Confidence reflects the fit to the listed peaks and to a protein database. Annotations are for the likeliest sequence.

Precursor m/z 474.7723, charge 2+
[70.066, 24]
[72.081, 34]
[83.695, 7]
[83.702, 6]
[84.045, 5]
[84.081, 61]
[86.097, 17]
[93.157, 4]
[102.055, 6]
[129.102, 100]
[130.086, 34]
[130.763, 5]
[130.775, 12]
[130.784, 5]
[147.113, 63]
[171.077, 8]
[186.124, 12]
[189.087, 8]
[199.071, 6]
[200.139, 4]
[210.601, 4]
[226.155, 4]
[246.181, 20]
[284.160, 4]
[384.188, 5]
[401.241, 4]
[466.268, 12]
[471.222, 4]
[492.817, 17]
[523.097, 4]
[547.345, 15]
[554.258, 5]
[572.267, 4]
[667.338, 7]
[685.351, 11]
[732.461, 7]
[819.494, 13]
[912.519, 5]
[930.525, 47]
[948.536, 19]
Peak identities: y1 +K at 147.113, y2 +V at 246.181, y5 +STI at 547.345, y7 +GK at 732.461, y8 +S at 819.494, y1-H2O at 129.102, y1-NH3 at 130.086, y8-H2O 2+ at 401.241, b2-H2O at 199.071, b4-H2O at 384.188, b5-H2O at 471.222, b6-H2O at 572.267, b7-H2O at 685.351, a1 at 102.055, a2 at 189.087, parent at 948.536, imm V at 72.081, imm E-H2O at 84.045, imm K-NH3 at 84.081, imm L/I at 86.097
Peptide: ESGKSTIVK - very strong, 99%
Mods: none | Formula: C40H73N11O15 | Mass error: +1.4 ppm | Matched intensity: 68% | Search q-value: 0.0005 | Measured neutral mass: 947.530 Da

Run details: Sample origin: Homo sapiens. Sample conditions: material: leukemic blasts; clinical group: acute myeloid leukemia; extract: MHC class I peptides. Keep in mind that nobody digested this sample with a protease before measuring it. The instrument was Q Exactive HF.